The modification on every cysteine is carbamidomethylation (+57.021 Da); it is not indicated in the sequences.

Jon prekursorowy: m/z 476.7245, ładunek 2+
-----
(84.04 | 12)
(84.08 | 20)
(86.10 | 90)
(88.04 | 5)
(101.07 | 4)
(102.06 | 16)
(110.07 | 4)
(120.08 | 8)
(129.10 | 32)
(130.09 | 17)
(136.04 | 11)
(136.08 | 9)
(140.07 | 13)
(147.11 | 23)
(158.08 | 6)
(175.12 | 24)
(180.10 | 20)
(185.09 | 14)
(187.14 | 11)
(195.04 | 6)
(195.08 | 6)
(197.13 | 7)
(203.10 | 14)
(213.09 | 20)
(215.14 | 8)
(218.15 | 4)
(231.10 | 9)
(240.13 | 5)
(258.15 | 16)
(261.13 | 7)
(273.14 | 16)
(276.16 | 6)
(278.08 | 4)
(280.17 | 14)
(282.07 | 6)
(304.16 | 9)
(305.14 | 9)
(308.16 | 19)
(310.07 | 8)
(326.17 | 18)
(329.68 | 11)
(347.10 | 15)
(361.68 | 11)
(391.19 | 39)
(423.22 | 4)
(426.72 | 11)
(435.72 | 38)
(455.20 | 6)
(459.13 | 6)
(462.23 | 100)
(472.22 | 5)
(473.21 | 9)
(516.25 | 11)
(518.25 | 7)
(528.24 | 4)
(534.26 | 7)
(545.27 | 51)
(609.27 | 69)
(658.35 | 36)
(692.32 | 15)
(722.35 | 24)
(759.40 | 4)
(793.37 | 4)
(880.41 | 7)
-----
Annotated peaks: 84.04 [imm(E-H2O)], 86.10 [imm(L/I)], 102.06 [a1], 175.12 [y1], 187.14 [internal TL-CO], 197.13 [internal TL-H2O], 203.10 [a2], 213.09 [b2-H2O], 215.14 [internal TL], 231.10 [b2], 261.13 [internal LM[+15.9949]], 273.14 [y5-CH4SO++], 304.16 [y2], 305.14 [y5++], 326.17 [b3-H2O], 329.68 [y6-CH4SO++], 361.68 [y6++], 391.19 [y3], 462.23 [y4], 473.21 [b4-H2O], 545.27 [y5-CH4SO], 609.27 [y5], 658.35 [y6-CH4SO], 722.35 [y6], 759.40 [y7-CH4SO]
Rank 1: ETLM[+15.9949]ASER (99%)
PTMs: oxidation on M4
Chemical formula: C37H65N11O16S
Monoisotopic mass: 951.4331 Da
Error: +1.4 ppm
Backbone bonds with an ion: 6 of 7
Observed mass: 951.434 Da
Residues whose order the peaks leave open: E1-T2

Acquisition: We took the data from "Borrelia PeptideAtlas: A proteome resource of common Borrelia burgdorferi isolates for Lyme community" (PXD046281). Sample origin: Borreliella burgdorferi. Sample conditions: run type: fraction series; strain: B31-5A4; extract: total proteome, high pH reversed-phase fractionation; fraction: fraction 4.